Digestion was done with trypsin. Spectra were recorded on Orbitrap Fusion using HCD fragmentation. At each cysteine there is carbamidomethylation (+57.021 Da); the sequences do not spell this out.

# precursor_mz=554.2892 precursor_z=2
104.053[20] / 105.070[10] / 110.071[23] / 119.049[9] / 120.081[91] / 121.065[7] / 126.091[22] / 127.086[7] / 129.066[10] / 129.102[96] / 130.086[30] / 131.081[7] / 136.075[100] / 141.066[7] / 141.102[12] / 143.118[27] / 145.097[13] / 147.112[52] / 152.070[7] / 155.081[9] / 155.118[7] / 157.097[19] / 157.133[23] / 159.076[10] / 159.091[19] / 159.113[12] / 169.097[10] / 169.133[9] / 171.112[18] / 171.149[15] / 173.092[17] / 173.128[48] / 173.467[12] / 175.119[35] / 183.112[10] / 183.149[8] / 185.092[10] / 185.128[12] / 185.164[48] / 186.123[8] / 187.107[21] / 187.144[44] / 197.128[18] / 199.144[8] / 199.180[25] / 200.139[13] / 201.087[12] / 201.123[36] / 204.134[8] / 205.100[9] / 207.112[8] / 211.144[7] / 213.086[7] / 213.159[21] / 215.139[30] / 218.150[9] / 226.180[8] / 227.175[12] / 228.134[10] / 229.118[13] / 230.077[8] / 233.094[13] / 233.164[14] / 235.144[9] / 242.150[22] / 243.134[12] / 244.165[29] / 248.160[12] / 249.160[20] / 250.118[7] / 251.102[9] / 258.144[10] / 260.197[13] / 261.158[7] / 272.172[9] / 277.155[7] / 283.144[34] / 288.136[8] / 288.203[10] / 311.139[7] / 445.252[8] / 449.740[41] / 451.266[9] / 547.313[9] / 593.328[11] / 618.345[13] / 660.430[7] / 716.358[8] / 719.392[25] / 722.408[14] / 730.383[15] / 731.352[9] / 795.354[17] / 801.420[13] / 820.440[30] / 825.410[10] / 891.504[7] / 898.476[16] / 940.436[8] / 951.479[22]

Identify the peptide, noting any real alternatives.
GVMTTAEGITK
P(correct): 0.99
Could also be: none

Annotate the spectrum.
a2 = 129.102, y1 = 147.112, y1-NH3 = 130.086, y8 = 820.440, y7 = 719.392, y9 = 951.479, imm M = 104.053, b2 = 157.097, y6 = 618.345, y2 = 248.160, y5 = 547.313, b3 = 288.136

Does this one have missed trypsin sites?
Count: 0.